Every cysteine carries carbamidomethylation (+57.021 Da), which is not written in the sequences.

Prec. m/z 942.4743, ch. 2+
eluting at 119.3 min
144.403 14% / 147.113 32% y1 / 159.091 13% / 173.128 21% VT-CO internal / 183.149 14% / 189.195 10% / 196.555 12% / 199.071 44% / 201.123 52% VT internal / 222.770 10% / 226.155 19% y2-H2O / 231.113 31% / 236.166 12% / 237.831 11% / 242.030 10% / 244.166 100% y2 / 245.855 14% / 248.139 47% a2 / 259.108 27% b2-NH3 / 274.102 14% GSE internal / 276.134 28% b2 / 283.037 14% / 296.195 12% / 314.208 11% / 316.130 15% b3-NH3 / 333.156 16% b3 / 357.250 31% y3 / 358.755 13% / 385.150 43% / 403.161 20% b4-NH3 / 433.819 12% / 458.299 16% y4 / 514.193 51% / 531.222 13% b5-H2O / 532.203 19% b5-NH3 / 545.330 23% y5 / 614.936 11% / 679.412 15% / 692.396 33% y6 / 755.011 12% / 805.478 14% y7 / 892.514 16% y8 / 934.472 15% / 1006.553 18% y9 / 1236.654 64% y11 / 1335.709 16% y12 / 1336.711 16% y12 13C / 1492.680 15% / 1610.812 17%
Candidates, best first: {"QFGSEVTENSIFSTLPK": 0.99}
Molecular formula: C84H130N20O29; Theoretical neutral mass: 1882.9313 Da; Precursor error: +1.5 ppm; Backbone bonds with an ion: 13 of 16; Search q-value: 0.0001

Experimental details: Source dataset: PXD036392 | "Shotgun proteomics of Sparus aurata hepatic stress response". The sample derives from Sparus aurata. Experimental condition: material: liver; trial: hypoxia; time: 48 h. Protease: trypsin. Measured on Q Exactive.